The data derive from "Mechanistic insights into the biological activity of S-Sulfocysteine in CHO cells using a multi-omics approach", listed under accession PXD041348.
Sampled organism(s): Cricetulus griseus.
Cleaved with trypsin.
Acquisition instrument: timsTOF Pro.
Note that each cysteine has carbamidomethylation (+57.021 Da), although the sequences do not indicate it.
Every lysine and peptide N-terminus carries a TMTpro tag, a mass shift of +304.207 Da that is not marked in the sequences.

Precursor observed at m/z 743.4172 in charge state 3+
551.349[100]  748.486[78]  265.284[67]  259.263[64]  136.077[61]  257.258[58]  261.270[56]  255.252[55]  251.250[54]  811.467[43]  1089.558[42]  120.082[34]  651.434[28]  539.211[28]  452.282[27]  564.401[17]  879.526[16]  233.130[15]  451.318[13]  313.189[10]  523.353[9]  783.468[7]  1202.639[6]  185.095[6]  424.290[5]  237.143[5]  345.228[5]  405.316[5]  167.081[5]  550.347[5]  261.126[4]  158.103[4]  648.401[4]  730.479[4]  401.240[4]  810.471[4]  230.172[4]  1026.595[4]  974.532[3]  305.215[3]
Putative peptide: FVPYYDLFMPSLK (0.90) or FVPYYDIFMPSLK (0.10)
I/L variants: identical fragment masses.
Modifications: only the fixed ones
Chemical formula: C97[13C]14H164N16[15N]4O25S
Theoretical neutral mass: 2227.2248 Da
Explained intensity: 55%
Bonds covered: 12 of 12
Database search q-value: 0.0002
Peaks accounted for (best match):
m/z 451.318: y1
m/z 564.401: y2
m/z 651.434: y3
m/z 748.486: y4
m/z 879.526: y5
m/z 1026.595: y6
m/z 452.282: b1
m/z 551.349: b2
m/z 648.401: b3
m/z 811.467: b4
m/z 974.532: b5
m/z 1089.558: b6
m/z 1202.639: b7
m/z 730.479: y4-18
m/z 424.290: a1
m/z 523.353: a2
m/z 783.468: a4
m/z 539.211: internal-PYYD
m/z 120.082: imm. F
m/z 136.077: imm. Y
m/z 305.215: whole tag